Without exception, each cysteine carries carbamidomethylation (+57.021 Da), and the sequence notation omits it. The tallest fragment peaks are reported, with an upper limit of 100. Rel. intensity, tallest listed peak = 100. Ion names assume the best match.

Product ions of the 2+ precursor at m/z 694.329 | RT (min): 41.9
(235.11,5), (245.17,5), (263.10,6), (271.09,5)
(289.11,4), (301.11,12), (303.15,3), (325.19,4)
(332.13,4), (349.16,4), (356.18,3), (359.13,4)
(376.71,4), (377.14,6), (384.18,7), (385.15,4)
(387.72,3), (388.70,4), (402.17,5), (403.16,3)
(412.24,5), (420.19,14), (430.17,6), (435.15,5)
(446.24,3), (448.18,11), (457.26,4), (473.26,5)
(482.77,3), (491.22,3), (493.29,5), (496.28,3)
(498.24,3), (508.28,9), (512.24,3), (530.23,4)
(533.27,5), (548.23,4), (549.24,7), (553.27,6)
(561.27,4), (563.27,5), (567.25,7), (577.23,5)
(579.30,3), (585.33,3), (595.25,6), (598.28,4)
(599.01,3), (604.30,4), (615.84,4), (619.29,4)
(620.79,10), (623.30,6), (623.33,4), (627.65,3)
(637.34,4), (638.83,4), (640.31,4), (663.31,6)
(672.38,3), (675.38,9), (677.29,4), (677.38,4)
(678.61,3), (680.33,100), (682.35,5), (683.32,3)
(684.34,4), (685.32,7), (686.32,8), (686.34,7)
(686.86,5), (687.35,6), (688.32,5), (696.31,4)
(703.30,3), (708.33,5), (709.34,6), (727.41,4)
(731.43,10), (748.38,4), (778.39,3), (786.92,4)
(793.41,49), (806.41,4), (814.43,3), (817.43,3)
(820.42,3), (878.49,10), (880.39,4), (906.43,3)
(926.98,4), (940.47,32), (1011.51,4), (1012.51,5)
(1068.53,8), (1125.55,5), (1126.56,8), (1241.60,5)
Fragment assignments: y(4) 508.28, y(5) +D 623.30, y(6) +G 680.33, y(7) +L 793.41, y(8) +F 940.47, y(9) +A 1011.51, y(10) +G 1068.53, y(11) +G 1125.55, y(12)^2+ +D 620.79, b(2) +FD 263.10, b(4) +GG 377.14, b(5) +A 448.18, b(6) +F 595.25, b(7) +L 708.33, b(9) +GD 880.39, b(4)-18 359.13, b(5)-18 430.17, b(6)-18 577.23, a(2) 235.11, a(5) 420.19, a(6) 567.25, precursor-18^2+ 685.32, internal DGGA 301.11, internal GDFD 435.15, y(9) M+1 1012.51
Peptide call: FDGGAFLGDFDVK (confident)
Modifications: none; Elemental formula: C65H90N14O20; Calculated mass: 1386.6456 Da; Matched intensity: 50%; Precursor neutral mass: 1386.643 Da; Residues the ladder does not order: F10-K13

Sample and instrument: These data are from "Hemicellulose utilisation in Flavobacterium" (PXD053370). Material from Flavobacterium sp. F52 was analysed. For digestion, trypsin was used. Instrument = Orbitrap Fusion.